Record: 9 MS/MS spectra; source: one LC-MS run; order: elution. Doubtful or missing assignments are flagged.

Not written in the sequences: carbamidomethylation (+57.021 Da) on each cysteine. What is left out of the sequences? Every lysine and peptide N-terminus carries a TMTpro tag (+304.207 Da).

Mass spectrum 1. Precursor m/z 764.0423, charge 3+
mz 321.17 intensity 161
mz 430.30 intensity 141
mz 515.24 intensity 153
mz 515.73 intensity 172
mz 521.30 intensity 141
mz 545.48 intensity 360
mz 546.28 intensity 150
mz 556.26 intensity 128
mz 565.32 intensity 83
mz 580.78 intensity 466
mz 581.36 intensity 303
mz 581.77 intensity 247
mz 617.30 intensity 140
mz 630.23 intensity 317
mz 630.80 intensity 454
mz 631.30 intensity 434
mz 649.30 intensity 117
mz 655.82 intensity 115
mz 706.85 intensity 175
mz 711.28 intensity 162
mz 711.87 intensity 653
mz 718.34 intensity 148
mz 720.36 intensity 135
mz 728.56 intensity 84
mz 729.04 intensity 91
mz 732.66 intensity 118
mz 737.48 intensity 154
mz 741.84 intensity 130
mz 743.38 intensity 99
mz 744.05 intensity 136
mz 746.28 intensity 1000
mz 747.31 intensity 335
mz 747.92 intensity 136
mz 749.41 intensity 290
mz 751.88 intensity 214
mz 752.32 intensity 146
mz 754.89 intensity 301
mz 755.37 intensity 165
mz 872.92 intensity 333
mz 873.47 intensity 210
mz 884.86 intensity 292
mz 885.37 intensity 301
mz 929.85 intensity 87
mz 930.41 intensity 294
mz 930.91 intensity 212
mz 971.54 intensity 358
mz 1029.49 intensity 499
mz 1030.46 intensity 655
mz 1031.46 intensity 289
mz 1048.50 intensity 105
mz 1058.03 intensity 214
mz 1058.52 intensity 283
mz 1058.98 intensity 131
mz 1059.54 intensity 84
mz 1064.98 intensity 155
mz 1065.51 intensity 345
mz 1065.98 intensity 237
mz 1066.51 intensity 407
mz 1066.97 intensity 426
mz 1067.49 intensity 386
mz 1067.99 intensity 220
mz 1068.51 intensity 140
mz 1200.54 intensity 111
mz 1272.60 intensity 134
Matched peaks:
430.30: y3
521.30: b2
545.48: y4
546.28: y4 isotope
631.30: b4-H2O
649.30: b4
711.28: b11++
884.86: y16++
930.41: b15++
1065.51: b8
Ranking:
1. TDGAVESTPEEHADDVRR selected as M+2 | 0.55

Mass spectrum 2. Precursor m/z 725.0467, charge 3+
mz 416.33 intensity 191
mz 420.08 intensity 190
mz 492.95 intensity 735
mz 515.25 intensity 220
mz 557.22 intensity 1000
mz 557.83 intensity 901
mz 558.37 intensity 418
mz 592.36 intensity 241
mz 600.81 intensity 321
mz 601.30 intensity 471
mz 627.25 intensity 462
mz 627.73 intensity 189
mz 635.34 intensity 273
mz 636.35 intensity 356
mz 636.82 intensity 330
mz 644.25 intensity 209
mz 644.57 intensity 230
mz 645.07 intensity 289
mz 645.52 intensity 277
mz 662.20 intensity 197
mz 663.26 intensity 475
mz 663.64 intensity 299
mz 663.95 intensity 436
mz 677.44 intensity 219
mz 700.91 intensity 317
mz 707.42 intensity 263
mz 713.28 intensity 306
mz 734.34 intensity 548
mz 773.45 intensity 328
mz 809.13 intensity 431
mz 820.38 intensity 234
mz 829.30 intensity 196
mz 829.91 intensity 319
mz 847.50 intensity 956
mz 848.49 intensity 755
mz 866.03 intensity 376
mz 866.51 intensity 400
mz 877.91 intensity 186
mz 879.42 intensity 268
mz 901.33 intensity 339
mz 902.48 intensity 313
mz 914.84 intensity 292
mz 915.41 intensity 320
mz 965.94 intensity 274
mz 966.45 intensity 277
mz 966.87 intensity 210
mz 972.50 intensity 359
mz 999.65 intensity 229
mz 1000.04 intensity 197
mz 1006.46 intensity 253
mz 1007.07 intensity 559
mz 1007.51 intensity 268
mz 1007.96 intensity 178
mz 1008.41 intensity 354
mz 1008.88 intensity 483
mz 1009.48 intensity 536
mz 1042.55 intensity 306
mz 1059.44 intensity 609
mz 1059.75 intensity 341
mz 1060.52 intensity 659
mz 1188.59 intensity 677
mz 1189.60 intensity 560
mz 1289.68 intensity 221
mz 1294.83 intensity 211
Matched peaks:
416.33: y4
492.95: b7++
515.25: y5
601.30: b9++
636.35: b10++
644.25: y6
663.26: y12++
677.44: b4
734.34: b5
773.45: y7
820.38: b13-H2O++
829.30: b13++
847.50: b6
879.42: b14++
901.33: y8
914.84: b15++
966.45: b7-H2O
972.50: y9
999.65: b17++
1059.44: y10
1188.59: y11
1189.60: y11 isotope
Ranking:
1. DSVAGLHESAQEEVAGLR selected as M+1 | 0.99
Source protein: Putative M protein (KY5_5515c, A0A291QGF4) | Protein positions: 759-776 | Species: Streptomyces formicae

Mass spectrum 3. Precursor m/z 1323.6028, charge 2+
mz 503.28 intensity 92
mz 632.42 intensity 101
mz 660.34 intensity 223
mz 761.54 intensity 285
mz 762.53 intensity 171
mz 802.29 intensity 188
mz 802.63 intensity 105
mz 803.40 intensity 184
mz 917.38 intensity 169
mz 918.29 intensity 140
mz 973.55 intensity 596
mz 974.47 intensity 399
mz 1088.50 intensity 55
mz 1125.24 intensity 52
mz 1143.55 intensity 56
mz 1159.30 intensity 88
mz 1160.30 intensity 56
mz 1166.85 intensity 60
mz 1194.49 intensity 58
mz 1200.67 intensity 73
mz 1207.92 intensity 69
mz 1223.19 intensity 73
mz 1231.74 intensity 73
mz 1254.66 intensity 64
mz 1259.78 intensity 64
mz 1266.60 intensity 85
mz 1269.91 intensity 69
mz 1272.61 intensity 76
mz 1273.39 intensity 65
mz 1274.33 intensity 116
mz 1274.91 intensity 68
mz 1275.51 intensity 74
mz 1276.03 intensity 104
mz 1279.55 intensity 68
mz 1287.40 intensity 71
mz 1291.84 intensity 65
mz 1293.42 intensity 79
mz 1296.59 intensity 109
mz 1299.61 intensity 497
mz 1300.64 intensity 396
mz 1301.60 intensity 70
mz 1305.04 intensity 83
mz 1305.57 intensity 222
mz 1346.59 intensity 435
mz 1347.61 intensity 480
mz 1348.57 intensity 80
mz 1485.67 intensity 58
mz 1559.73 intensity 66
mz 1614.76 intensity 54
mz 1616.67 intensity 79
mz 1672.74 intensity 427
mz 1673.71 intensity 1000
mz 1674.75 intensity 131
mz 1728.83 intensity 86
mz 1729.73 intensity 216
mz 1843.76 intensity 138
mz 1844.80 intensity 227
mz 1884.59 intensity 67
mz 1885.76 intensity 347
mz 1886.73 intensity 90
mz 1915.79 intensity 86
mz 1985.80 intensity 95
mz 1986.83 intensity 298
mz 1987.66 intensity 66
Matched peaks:
503.28: b2
632.42: b3
660.34: y5
761.54: b4
762.53: b4 isotope
802.29: y7
917.38: y8
973.55: b6
974.47: b6 isotope
1143.55: y10-H2O
1272.61: y11-H2O
1299.61: b10
1300.64: b10 isotope
1347.61: y12
1348.57: y12 isotope
1485.67: b12
1559.73: y14
1614.76: b13
1616.67: y15
1673.71: y16
1674.75: y16 isotope
1729.73: b14
1844.80: b15
1885.76: y18
1886.73: y18 isotope
1915.79: b16
1986.83: b17
1987.66: b17 isotope
Ranking:
1. VVEEPDGGPDGEQ[Deamidated]DDAAPCDLR | 0.60
2. VVEEPDGGPDGEQDDAAPCDLR selected as M+1 | 0.30
The extra dalton could be deamidation or an isotope peak.
Source protein: Putative two-component system sensor kinase (KY5_2104c, A0A291Q688) | Protein positions: 260-281 | Species: Streptomyces formicae

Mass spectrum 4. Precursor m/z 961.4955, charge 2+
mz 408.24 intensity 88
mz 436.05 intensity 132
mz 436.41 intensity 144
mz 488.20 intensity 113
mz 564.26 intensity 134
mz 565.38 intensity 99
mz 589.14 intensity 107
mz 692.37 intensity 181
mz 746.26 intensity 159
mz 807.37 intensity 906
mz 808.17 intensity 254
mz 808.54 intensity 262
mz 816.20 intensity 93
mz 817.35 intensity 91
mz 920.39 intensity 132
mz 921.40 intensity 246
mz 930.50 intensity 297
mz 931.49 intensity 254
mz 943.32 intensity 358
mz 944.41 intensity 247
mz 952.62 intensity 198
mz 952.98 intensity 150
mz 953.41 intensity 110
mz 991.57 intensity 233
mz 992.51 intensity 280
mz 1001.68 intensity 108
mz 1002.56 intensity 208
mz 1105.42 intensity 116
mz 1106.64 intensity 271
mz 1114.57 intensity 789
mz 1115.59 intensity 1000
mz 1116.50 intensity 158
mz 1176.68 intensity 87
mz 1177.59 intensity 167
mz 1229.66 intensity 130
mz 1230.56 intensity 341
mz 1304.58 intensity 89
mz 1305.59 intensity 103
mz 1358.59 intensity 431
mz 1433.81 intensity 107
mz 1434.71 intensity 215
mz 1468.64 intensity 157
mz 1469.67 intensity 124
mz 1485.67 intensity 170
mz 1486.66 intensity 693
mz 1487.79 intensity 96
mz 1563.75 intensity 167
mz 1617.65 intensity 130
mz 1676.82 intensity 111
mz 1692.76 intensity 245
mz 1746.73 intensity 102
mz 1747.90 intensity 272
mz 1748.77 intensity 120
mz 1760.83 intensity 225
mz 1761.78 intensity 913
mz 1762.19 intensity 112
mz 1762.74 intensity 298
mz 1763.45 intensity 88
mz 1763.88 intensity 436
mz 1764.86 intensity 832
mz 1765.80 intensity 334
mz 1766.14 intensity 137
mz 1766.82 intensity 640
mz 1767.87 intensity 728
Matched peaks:
408.24: a1
488.20: y4
564.26: b2
692.37: b3
746.26: y6
807.37: b4
920.39: b5
931.49: y8
952.62: prec-H2O++
991.57: b6
1002.56: y9
1105.42: b7
1115.59: y10
1116.50: y10 isotope
1176.68: b8
1230.56: y11
1305.59: b9
1358.59: y12
1434.71: b10
1486.66: y13
1487.79: y13 isotope
1563.75: b11
1676.82: b12
1747.90: b13
1748.77: b13 isotope
Ranking:
1. MQQDLANAQ[Deamidated]EELAR | 0.55
2. MQQDLAN[Deamidated]AQEELAR | 0.30
Source protein: Nucleoid-associated protein KY5_4283 (KY5_4283, A0A291QC68) | Protein positions: 20-33 | Species: Streptomyces formicae

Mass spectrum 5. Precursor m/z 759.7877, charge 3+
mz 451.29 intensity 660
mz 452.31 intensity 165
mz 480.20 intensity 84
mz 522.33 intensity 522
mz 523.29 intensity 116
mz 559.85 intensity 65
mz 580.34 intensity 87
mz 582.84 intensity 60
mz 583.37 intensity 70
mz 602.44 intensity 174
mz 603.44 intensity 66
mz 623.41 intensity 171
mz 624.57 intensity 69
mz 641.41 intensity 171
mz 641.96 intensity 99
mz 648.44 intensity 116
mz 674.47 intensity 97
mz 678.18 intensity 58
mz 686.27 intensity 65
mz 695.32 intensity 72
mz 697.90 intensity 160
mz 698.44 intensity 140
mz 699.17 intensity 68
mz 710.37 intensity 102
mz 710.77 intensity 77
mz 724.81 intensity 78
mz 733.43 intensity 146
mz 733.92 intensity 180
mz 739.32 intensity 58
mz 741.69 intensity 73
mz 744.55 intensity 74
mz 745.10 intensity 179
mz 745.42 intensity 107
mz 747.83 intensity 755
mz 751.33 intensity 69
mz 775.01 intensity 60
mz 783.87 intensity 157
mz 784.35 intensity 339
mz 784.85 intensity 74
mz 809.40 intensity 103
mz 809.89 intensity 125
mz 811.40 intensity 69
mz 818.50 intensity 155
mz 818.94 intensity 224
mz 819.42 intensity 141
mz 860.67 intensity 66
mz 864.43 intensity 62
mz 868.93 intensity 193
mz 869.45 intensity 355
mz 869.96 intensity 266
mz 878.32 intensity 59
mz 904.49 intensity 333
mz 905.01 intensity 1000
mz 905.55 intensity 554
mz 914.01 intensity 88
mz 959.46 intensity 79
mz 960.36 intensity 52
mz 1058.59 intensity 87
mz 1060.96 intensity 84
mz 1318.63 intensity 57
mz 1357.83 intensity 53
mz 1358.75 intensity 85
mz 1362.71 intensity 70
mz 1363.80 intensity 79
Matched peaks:
451.29: y1
452.31: y1 isotope
522.33: y2
523.29: y2 isotope
582.84: b10-H2O++
602.44: b3
603.44: b3 isotope
623.41: y3
624.57: y3 isotope
641.41: b11++
697.90: b12++
710.37: y4
733.92: b13++
775.01: b14-H2O++
784.35: b14++
811.40: y5
818.50: b15-H2O++
864.43: y6-H2O
868.93: b16-H2O++
904.49: b17-H2O++
914.01: b17++
Ranking:
1. ALIPNGPGSAVLATSTAK selected as M+1 | 0.90
Source protein: Transcriptional regulator, SARP family (KY5_2827, A0A291Q8N1) | Protein positions: 275-292 | Species: Streptomyces formicae

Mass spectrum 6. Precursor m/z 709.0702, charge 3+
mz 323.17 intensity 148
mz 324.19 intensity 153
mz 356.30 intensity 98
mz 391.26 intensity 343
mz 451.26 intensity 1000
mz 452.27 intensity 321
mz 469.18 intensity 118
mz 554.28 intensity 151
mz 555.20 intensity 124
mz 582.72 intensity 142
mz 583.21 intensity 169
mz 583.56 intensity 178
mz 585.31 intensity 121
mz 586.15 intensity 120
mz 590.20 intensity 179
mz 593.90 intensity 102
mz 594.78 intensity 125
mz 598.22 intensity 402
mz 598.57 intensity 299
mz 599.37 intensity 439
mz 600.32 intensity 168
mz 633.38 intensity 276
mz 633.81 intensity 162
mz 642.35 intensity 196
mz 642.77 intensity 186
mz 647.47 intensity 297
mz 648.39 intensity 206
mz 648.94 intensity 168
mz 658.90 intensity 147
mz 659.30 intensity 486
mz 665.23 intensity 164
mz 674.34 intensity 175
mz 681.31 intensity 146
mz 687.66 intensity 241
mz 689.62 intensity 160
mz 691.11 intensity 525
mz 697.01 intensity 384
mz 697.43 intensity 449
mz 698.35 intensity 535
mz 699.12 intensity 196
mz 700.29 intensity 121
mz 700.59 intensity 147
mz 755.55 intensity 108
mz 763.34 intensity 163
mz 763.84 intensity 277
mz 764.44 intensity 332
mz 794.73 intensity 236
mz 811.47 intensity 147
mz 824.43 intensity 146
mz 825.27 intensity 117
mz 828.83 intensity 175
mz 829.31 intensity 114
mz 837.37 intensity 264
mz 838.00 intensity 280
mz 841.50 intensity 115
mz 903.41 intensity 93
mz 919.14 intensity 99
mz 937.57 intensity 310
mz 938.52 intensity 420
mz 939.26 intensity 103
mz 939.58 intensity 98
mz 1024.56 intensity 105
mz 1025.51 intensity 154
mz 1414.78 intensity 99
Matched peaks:
356.30: y3++ or b4++
451.26: y1
452.27: y1 isotope
554.28: b8-H2O++
593.90: y8++
598.22: y2
633.38: b10-H2O++
642.35: b10++
763.84: b12++
824.43: b5
837.37: b13++
937.57: b6
1024.56: b7
Ranking:
1. TAFSLISTGTELM[Oxidation]K selected as M+2 | 0.80

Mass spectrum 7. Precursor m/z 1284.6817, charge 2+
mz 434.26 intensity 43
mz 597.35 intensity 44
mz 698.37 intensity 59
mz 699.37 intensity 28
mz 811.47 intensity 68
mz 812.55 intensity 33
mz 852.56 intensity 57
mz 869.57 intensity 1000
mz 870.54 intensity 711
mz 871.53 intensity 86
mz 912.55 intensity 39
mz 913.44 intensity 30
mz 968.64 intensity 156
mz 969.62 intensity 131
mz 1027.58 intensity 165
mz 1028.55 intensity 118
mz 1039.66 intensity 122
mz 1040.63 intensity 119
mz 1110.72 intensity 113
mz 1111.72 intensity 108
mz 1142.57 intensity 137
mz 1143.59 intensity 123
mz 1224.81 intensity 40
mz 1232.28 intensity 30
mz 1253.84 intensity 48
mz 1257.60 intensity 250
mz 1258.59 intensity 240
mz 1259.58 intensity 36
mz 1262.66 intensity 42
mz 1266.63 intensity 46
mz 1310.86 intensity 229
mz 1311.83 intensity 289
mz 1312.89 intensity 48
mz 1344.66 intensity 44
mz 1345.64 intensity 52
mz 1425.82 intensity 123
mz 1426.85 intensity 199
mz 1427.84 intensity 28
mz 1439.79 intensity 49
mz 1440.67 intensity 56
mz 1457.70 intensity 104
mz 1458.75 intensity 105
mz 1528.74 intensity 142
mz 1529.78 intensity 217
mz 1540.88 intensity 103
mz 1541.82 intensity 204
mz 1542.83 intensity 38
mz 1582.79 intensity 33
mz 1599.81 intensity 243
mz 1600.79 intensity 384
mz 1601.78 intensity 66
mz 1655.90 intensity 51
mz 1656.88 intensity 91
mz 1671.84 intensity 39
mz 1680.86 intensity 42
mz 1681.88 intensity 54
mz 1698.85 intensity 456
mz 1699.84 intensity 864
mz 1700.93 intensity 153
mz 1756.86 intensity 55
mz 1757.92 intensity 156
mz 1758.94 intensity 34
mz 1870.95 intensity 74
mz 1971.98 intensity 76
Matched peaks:
434.26: b1
597.35: b2
698.37: b3
699.37: b3 isotope
811.47: b4
812.55: b4 isotope
852.56: y9-NH3
869.57: y9
870.54: y9 isotope
912.55: b5
968.64: y10
1027.58: b6
1028.55: b6 isotope
1039.66: y11
1110.72: y12
1142.57: b7
1143.59: b7 isotope
1257.60: b8
1258.59: b8 isotope
1310.86: y14
1344.66: b9
1425.82: y15
1439.79: b10-H2O
1440.67: b10-NH3
1457.70: b10
1458.75: b10 isotope
1528.74: b11
1540.88: y16
1582.79: b12-NH3
1599.81: b12
1655.90: y17
1680.86: b13-H2O
1681.88: b13-NH3
1698.85: b13
1756.86: y18
Ranking:
1. EYTLTDDDSLAAVPGTGLGVLR selected as M+1 | 0.99
Source protein: NAD-specific glutamate dehydrogenase, large form (KY5_3163c, A0A291Q8Z4) | Protein positions: 261-282 | Species: Streptomyces formicae

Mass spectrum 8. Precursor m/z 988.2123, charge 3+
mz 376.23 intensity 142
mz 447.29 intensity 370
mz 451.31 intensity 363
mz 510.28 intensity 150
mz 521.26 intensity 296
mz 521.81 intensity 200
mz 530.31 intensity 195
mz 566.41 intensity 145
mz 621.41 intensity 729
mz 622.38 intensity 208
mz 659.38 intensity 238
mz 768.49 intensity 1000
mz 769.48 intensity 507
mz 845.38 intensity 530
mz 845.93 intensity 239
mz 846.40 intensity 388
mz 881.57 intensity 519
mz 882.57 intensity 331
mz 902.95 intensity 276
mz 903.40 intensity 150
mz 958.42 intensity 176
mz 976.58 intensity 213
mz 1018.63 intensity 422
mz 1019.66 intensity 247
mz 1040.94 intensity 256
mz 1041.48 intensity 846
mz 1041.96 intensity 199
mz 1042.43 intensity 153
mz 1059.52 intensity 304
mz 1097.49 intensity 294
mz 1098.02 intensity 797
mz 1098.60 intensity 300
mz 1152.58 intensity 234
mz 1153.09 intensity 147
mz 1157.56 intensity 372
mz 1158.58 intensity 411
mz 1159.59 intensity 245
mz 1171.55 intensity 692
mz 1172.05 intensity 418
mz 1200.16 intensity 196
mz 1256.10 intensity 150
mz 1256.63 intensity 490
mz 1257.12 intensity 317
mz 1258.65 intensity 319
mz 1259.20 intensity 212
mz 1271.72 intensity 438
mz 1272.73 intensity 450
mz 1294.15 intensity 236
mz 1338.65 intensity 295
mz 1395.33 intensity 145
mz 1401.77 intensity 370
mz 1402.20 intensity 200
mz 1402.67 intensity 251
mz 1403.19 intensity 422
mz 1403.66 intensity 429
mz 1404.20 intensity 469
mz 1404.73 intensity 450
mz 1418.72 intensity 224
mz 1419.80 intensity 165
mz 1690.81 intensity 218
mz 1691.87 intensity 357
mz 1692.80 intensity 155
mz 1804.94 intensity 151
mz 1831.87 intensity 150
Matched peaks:
376.23: b1
447.29: b2
451.31: y1
510.28: y6++
530.31: b8++
566.41: y7++
621.41: y3
622.38: y3 isotope
659.38: b4
768.49: y4
769.48: y4 isotope
845.38: b6
881.57: y5
882.57: y5 isotope
902.95: y14++
958.42: b7
1018.63: y6
1019.66: y6 isotope
1041.48: b18++
1059.52: b8
1098.02: b19++
1152.58: y19++
1158.58: b9
1159.59: b9 isotope
1171.55: b20++
1200.16: b21++
1256.63: b22++
1258.65: y21++
1271.72: b10
1294.15: y22++
1401.77: y10-NH3
1418.72: y10
1419.80: y10 isotope
1691.87: y13
1692.80: y13 isotope
1804.94: y14
1831.87: b16
Ranking:
1. AAPDADITVIGN[Deamidated]TGDDIHLFGLK | 0.75
2. AAPDADITVIGNTGDDIHLFGLK selected as M+1 | 0.15
The extra dalton could be deamidation or an isotope peak.
Source protein: Phosphoenolpyruvate transferase (fbiA, A0A291Q951) | Protein positions: 26-48 | Species: Streptomyces formicae

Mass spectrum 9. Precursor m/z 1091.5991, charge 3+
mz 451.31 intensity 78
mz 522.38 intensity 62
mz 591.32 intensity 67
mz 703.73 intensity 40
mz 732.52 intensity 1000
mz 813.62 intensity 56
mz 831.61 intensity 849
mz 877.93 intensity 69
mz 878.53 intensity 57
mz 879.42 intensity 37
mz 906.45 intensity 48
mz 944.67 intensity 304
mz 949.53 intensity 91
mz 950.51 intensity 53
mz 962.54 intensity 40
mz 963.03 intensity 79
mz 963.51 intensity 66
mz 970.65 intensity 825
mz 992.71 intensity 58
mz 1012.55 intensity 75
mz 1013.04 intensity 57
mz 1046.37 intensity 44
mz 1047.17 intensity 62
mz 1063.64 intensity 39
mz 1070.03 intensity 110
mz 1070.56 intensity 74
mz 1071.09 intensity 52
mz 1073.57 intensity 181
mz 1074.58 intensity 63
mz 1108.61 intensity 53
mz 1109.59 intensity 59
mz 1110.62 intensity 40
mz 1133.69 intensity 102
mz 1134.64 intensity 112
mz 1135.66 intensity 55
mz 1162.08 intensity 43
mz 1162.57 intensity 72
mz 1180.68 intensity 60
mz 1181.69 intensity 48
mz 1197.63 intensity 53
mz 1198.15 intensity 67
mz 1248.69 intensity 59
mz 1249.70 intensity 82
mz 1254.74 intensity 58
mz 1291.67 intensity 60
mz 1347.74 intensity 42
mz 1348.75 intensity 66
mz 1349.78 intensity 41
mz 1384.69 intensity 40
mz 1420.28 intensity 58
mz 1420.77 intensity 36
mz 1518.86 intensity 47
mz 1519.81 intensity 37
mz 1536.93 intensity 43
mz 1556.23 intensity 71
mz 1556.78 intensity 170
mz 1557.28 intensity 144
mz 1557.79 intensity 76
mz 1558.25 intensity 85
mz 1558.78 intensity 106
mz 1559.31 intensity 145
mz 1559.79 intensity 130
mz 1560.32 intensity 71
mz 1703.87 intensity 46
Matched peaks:
813.62: b10++
878.53: y7
879.42: y7 isotope
949.53: y8
950.51: y8 isotope
962.54: b14++
1070.03: b16++
1133.69: y10
1180.68: b5
1181.69: b5 isotope
1248.69: y11
1249.70: a6
1347.74: y12
Ranking:
1. EAWGKPGAYGGAGLVDALALVEQFSR selected as M+2 | 0.80
2. EAWGKPGAYGGAGLVDALALVEQ[Deamidated]FSR selected as M+1 | 0.05
The extra dalton could be deamidation or an isotope peak.
Source protein: Mycothiol-dependent maleylpyruvate isomerase metal-binding domain-containing protein (KY5_3651c, A0A291QAF0) | Protein positions: 130-155 | Species: Streptomyces formicae

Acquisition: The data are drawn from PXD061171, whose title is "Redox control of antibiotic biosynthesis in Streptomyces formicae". The analysed material came from Streptomyces formicae. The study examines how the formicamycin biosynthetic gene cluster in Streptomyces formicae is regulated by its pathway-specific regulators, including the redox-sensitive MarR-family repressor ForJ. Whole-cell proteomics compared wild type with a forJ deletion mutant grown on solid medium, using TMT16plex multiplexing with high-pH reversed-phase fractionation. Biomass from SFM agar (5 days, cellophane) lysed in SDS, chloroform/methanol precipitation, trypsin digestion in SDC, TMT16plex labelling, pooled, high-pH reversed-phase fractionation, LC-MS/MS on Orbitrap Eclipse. Digestion of the proteins employed trypsin. Fragmentation was carried out by CID, with Orbitrap Eclipse as the instrument. MS2 resolution: low (0.5 m/z tolerance).